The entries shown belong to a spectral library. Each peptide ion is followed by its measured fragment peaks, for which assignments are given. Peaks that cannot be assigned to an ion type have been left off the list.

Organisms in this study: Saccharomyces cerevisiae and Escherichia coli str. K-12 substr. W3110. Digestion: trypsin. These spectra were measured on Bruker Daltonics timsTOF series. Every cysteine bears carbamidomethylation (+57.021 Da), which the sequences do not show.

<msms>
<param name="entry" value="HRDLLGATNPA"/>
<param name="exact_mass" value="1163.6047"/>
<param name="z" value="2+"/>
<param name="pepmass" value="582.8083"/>
<MZ>392.1685 409.1889 480.7523 635.3669 692.3876 735.4245 763.4209 846.4623 847.4554 950.5125 978.5090</MZ>
<abundance>8 7 7 10 11 48 28 29 18 27 100</abundance>
<label>"b3-NH3" "b3" "b9-H2O++" "b5" "b6" "a7" "b7" "b8-H2O" "b8-NH3" "a9" "b9"</label>
</msms>
Posterior probability: 0.98